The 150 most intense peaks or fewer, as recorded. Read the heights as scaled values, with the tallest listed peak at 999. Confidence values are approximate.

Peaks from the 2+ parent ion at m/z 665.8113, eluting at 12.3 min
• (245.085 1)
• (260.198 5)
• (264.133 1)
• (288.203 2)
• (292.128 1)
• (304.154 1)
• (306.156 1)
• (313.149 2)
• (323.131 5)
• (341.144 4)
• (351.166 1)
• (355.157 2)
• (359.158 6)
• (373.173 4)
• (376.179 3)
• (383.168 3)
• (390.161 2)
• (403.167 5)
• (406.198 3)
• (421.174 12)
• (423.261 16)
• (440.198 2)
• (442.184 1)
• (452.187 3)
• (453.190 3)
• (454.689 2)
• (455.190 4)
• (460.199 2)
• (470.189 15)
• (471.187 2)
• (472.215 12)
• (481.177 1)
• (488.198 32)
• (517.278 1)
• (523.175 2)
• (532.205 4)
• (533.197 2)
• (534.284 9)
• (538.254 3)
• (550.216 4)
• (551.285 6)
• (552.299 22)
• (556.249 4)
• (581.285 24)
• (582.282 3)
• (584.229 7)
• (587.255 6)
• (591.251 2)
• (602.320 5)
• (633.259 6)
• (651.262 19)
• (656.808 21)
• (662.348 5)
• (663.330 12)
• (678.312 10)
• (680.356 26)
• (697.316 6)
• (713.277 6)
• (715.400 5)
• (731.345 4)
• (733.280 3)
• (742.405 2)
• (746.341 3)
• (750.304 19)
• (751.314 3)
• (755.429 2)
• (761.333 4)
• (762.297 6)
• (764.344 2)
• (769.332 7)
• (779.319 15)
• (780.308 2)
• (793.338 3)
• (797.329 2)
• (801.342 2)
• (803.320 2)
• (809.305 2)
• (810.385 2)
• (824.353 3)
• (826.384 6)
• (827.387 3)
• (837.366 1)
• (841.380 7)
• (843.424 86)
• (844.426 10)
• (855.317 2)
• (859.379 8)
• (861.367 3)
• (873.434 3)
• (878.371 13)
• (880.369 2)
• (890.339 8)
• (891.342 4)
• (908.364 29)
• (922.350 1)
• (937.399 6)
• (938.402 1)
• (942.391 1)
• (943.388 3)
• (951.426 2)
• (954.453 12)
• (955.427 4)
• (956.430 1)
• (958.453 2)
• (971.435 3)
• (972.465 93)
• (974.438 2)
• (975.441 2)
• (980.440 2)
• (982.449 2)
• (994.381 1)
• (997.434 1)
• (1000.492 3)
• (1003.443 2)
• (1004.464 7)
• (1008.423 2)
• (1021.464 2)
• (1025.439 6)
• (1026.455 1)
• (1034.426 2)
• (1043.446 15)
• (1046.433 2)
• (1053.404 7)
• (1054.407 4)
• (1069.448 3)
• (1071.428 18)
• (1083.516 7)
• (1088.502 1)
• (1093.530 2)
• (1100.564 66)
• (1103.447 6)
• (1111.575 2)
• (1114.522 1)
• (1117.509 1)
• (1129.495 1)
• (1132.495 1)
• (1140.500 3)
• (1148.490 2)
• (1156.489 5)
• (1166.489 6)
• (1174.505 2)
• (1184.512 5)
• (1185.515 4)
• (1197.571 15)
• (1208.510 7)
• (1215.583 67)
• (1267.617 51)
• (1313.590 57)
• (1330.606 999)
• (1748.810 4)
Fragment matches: 260.198 = y_2; 423.261 = y_3; 552.299 = y_4; 680.356 = y_5; 843.424 = y_6; 972.465 = y_7; 1100.564 = y_8; 1215.583 = y_9; 359.158 = b_3; 488.198 = b_4; 651.262 = b_5; 779.319 = b_6; 390.161 = b_6++; 908.364 = b_7; 454.689 = b_7++; 1071.428 = b_8; 1184.512 = b_9; 534.284 = y_4-H2O; 662.348 = y_5-H2O; 663.330 = y_5-NH3; 954.453 = y_7-H2O; 955.427 = y_7-NH3; 1197.571 = y_9-H2O; 341.144 = b_3-H2O; 470.189 = b_4-H2O; 633.259 = b_5-H2O; 762.297 = b_6-NH3; 890.339 = b_7-H2O; 1053.404 = b_8-H2O; 1166.489 = b_9-H2O; 880.369 = a_7; 656.808 = parent-H2O++; 1330.606 = parent; 373.173 = DKE internal; 406.198 = EYL internal; 421.174 = EYQ internal; 550.216 = EYQE internal; 844.426 = y_6 13C; 891.342 = b_7-H2O 13C; 956.430 = y_7-NH3 13C; 1054.407 = b_8-H2O 13C; 1185.515 = b_9 13C
Plausible peptides:
1. DDKEYQEYLK	0.99
PTMs: none; Molecular formula: C59H87N13O22; Error: -0.6 ppm; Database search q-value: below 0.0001

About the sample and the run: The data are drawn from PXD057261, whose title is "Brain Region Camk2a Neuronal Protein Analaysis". organism=Mus musculus. Conditions of this sample: extract: BONCAT-labelled protein enrichment (DBCO beads). The digesting enzyme was trypsin. For these measurements the instrument was timsTOF Pro.